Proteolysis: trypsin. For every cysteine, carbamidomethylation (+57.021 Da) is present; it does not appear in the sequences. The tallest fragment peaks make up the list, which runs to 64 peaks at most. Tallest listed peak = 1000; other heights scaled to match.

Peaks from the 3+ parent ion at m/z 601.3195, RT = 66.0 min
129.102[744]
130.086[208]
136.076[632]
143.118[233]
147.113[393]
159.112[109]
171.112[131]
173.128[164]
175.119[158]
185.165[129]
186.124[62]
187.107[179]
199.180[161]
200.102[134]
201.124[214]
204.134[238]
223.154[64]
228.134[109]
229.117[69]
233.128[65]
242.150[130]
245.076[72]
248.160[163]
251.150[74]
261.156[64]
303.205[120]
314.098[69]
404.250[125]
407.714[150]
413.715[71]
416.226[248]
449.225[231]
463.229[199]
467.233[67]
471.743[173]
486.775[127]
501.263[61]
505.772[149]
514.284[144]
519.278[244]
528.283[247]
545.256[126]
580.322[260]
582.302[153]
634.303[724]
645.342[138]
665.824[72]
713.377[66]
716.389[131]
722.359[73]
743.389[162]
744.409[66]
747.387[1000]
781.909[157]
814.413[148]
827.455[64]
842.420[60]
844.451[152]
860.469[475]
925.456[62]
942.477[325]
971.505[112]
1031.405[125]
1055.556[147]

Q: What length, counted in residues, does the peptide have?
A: 16 amino acid residues.

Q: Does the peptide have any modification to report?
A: No.

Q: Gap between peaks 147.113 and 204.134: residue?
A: Taking the difference yields 57.021, in agreement with glycine (G), residue mass 57.021.

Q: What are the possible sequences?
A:
1. SNKHIYAQIIDDTVGK (99%)

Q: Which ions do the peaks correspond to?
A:
m/z 129.102: y1-H2O
m/z 130.086: y1-NH3
m/z 136.076: Y immonium
m/z 147.113: y1
m/z 173.128: int(TV-CO)
m/z 186.124: y2-H2O
m/z 187.107: y2-NH3
m/z 200.102: int(AQ)
m/z 201.124: int(TV)
m/z 204.134: y2
m/z 223.154: int(HI-CO)
m/z 229.117: int(ID)
m/z 242.150: int(QI)
m/z 251.150: int(HI)
m/z 303.205: y3
m/z 404.250: y4
m/z 407.714: b7++
m/z 449.225: b4-H2O
m/z 463.229: b8-NH3++
m/z 467.233: b4
m/z 471.743: b8++
m/z 501.263: y5-H2O
m/z 519.278: y5
m/z 528.283: b9++
m/z 580.322: b5
m/z 634.303: y6
m/z 743.389: b6
m/z 747.387: y7
m/z 814.413: b7
m/z 860.469: y8
m/z 925.456: b8-NH3
m/z 942.477: b8
m/z 971.505: y9-NH3
m/z 1055.556: b9

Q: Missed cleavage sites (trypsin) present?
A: Cleavage was missed after K3, for a total of 1.

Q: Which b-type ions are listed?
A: b4, b5, b6, b7, b8 and b9.

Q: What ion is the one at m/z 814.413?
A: The ion observed at m/z 814.413 is b7. It represents the first 7 residues (SNKHIYA), charge 1+.